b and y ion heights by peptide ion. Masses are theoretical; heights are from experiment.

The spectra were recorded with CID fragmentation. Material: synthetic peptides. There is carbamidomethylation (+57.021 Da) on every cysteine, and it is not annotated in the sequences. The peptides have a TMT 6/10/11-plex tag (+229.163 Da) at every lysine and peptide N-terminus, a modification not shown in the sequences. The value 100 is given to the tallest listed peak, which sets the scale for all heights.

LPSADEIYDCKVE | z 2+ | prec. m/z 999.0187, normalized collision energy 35
-----
{343.254, 40} = b1
{440.307, 2} = b2
{521.757, 1} = y6(2+)
{527.339, 6} = b3
{578.299, 3} = y7(2+)
{598.376, 8} = b4
{604.387, 9} = y3
{642.821, 6} = y8(2+)
{700.334, 5} = y9(2+)
{713.403, 56} = b5
{735.853, 2} = y10(2+)
{764.417, 78} = y4
{779.369, 6} = y11(2+)
{827.895, 100} = y12(2+)
{842.446, 27} = b6
{875.958, 61} = b11(2+)
{879.444, 37} = y5
{925.492, 76} = b12(2+)
{955.530, 52} = b7
{1042.508, 31} = y6
{1118.593, 9} = b8
{1155.592, 15} = y7
{1233.620, 53} = b9
{1284.634, 39} = y8
{1393.651, 3} = b10
{1399.661, 10} = y9
{1470.698, 5} = y10
{1557.730, 5} = y11
{1654.783, 74} = y12
{1750.909, 1} = b11
-----

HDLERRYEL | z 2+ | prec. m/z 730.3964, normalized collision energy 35
-----
{367.229, 6} = b1
{433.230, 2} = y6(2+)
{440.746, 2} = b5(2+)
{482.256, 68} = b2
{489.772, 8} = y7(2+)
{518.796, 18} = b6(2+)
{547.285, 3} = y8(2+)
{580.309, 12} = y4
{595.340, 12} = b3
{600.328, 12} = b7(2+)
{664.849, 100} = b8(2+)
{724.383, 27} = b4
{736.410, 19} = y5
{865.453, 5} = y6
{880.484, 5} = b5
{978.537, 44} = y7
{1093.564, 4} = y8
-----

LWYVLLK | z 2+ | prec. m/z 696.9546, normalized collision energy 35
-----
{343.254, 28} = b1
{376.276, 54} = y1
{489.360, 36} = y2
{525.831, 8} = y6(2+)
{529.334, 62} = b2
{602.444, 64} = y3
{791.465, 46} = b4
{864.576, 44} = y5
{904.549, 41} = b5
{1017.633, 21} = b6
{1050.655, 100} = y6
-----

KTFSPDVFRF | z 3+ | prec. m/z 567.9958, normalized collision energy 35
-----
{294.218, 19} = b1(2+)
{322.187, 12} = y2
{344.742, 25} = b2(2+)
{418.276, 75} = b3(2+)
{461.792, 94} = b4(2+)
{469.256, 6} = y3
{510.318, 12} = b5(2+)
{558.280, 12} = y9(2+)
{617.366, 100} = b7(2+)
{683.351, 6} = y5
{690.900, 31} = b8(2+)
{768.951, 6} = b9(2+)
{780.404, 37} = y6
{867.436, 25} = y7
{922.576, 6} = b4
{1014.504, 6} = y8
{1115.552, 6} = y9
-----

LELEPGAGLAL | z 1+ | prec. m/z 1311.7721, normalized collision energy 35
-----
{444.282, 3} = y5
{472.297, 17} = b2
{585.381, 16} = b3
{598.356, 23} = y7
{714.424, 100} = b4
{727.398, 1} = y8
{811.476, 4} = b5
{840.483, 1} = y9
{868.498, 8} = b6
{939.535, 26} = b7
{996.556, 20} = b8
{1109.640, 52} = b9
{1180.677, 55} = b10
-----

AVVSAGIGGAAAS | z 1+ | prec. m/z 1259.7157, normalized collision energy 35
-----
{400.276, 10} = b2
{499.344, 19} = b3
{586.376, 17} = b4
{657.413, 20} = b5
{714.435, 42} = b6
{761.379, 1} = y10
{827.519, 54} = b7
{884.540, 24} = b8
{941.562, 27} = b9
{1012.599, 59} = b10
{1083.636, 76} = b11
{1154.673, 100} = b12
-----

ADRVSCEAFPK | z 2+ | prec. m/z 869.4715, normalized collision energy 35
-----
{376.276, 13} = y1
{416.234, 13} = b2
{473.328, 91} = y2
{524.258, 2} = b7(2+)
{559.777, 2} = b8(2+)
{572.335, 7} = b3
{620.397, 13} = y3
{633.311, 9} = b9(2+)
{661.858, 100} = y9(2+)
{671.404, 2} = b4
{681.837, 7} = b10(2+)
{691.434, 24} = y4
{719.372, 7} = y10(2+)
{820.477, 4} = y5
{980.507, 2} = y6
{1047.509, 31} = b7
{1067.539, 7} = y7
{1118.546, 16} = b8
{1166.608, 9} = y8
{1265.615, 73} = b9
{1322.709, 13} = y9
-----

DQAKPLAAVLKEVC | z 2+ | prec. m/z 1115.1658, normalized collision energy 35
-----
{345.197, 4} = b1
{473.256, 3} = b2
{544.293, 5} = b3
{591.866, 2} = b7(2+)
{627.385, 3} = b8(2+)
{676.919, 3} = b9(2+)
{733.461, 3} = b10(2+)
{764.417, 13} = y4
{843.523, 10} = y11(2+)
{877.501, 16} = y5
{879.042, 9} = y12(2+)
{901.551, 52} = b4
{912.090, 27} = b11(2+)
{943.071, 47} = y13(2+)
{976.570, 82} = y6
{998.604, 3} = b5
{1026.145, 100} = b13(2+)
{1047.607, 14} = y7
{1118.644, 2} = y8
{1182.725, 10} = b7
{1231.728, 3} = y9
{1253.762, 10} = b8
{1328.781, 63} = y10
{1352.830, 13} = b9
{1465.914, 11} = b10
{1686.039, 4} = y11
{1757.076, 2} = y12
{1885.135, 3} = y13
-----

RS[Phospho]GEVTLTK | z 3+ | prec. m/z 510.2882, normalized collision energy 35
-----
{277.138, 4} = b2(2+)
{370.171, 20} = b4(2+)
{376.276, 9} = y1
{419.705, 28} = b5(2+)
{460.287, 4} = y6(2+)
{470.229, 5} = b6(2+)
{477.323, 100} = y2
{488.797, 10} = y7(2+)
{526.771, 5} = b7(2+)
{577.294, 1} = b8(2+)
{590.407, 11} = y3
{691.455, 19} = y4
{739.334, 1} = b4
{790.524, 6} = y5
{838.402, 1} = b5
{976.588, 1} = y7
-----

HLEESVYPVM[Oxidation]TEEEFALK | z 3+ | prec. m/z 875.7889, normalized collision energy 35
-----
{376.276, 47} = y1
{413.219, 3} = b5(2+)
{462.753, 2} = b6(2+)
{480.313, 2} = b2
{483.279, 4} = y6(2+)
{489.360, 41} = y2
{544.285, 6} = b7(2+)
{547.800, 4} = y7(2+)
{560.397, 29} = y3
{592.811, 3} = b8(2+)
{598.324, 2} = y8(2+)
{609.356, 3} = b3
{642.345, 5} = b9(2+)
{671.842, 3} = y9(2+)
{707.465, 28} = y4
{715.863, 17} = b10(2+)
{721.376, 1} = y10(2+)
{738.398, 5} = b4
{769.902, 46} = y11(2+)
{825.430, 5} = b5
{830.908, 17} = b12(2+)
{836.508, 17} = y5
{851.434, 23} = y12(2+)
{895.429, 11} = b13(2+)
{924.499, 26} = b6
{944.484, 2} = y14(2+)
{959.951, 51} = b14(2+)
{965.551, 16} = y6
{1009.005, 1} = y15(2+)
{1033.485, 53} = b15(2+)
{1069.004, 100} = b16(2+)
{1073.527, 11} = y16(2+)
{1087.562, 69} = b7
{1094.593, 7} = y7
{1125.546, 49} = b17(2+)
{1130.069, 6} = y17(2+)
{1184.615, 1} = b8
{1195.641, 7} = y8
{1283.683, 5} = b9
{1342.676, 3} = y9
{1430.719, 2} = b10
{1531.766, 1} = b11
{1538.797, 5} = y11
-----

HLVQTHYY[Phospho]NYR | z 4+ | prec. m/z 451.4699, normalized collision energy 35
-----
{175.119, 8} = y1
{184.118, 8} = b1(2+)
{226.616, 3} = y3(2+)
{240.660, 12} = b2(2+)
{290.194, 15} = b3(2+)
{315.854, 5} = b6(3+)
{338.182, 6} = y2
{354.224, 8} = b4(2+)
{366.146, 7} = y7(3+)
{367.229, 100} = b1
{370.208, 4} = b7(3+)
{404.748, 9} = b5(2+)
{408.833, 5} = y8(3+)
{429.663, 71} = y5(2+)
{473.277, 23} = b6(2+)
{479.550, 10} = y10(3+)
{480.313, 75} = b2
{489.232, 7} = b9(3+)
{498.192, 22} = y6(2+)
{543.587, 3} = b10(3+)
{548.716, 34} = y7(2+)
{554.809, 7} = b7(2+)
{579.382, 13} = b3
{612.745, 15} = y8(2+)
{662.280, 82} = y9(2+)
{676.323, 1} = b8(2+)
{695.255, 21} = y4
{707.440, 5} = b4
{718.822, 12} = y10(2+)
{733.345, 6} = b9(2+)
{808.488, 7} = b5
{858.318, 17} = y5
{995.377, 3} = y6
{1096.425, 1} = y7
-----

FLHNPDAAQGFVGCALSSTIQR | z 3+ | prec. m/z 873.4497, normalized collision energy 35
-----
{303.178, 3} = y2
{371.216, 6} = b4(2+)
{377.239, 5} = b1
{402.732, 2} = y7(2+)
{416.262, 6} = y3
{419.742, 2} = b5(2+)
{477.256, 12} = b6(2+)
{490.323, 10} = b2
{512.774, 10} = b7(2+)
{517.309, 12} = y4
{518.266, 3} = y9(2+)
{546.777, 4} = y10(2+)
{548.293, 14} = b8(2+)
{596.311, 5} = y11(2+)
{604.341, 22} = y5
{612.322, 33} = b9(2+)
{627.382, 17} = b3
{640.833, 51} = b10(2+)
{669.845, 5} = y12(2+)
{691.373, 43} = y6
{698.356, 3} = y13(2+)
{714.367, 83} = b11(2+)
{741.424, 27} = b4
{762.385, 8} = y14(2+)
{763.901, 100} = b12(2+)
{792.412, 26} = b13(2+)
{797.904, 13} = y15(2+)
{804.457, 31} = y7
{833.422, 12} = y16(2+)
{838.477, 12} = b5
{890.936, 5} = y17(2+)
{907.946, 21} = b15(2+)
{939.462, 15} = y18(2+)
{953.504, 7} = b6
{964.488, 63} = b16(2+)
{996.484, 6} = y19(2+)
{1008.004, 25} = b17(2+)
{1024.541, 9} = b7
{1035.525, 18} = y9
{1051.520, 10} = b18(2+)
{1065.013, 3} = y20(2+)
{1092.547, 95} = y10
{1095.578, 15} = b8
{1102.044, 8} = b19(2+)
{1121.555, 5} = y21(2+)
{1158.586, 12} = b20(2+)
{1191.615, 33} = y11
{1222.615, 32} = b21(2+)
{1223.637, 9} = b9
{1280.658, 4} = b10
{1338.683, 8} = y12
{1395.705, 15} = y13
{1427.727, 3} = b11
{1523.763, 3} = y14
{1526.795, 2} = b12
{1594.801, 2} = y15
{1665.838, 1} = y16
-----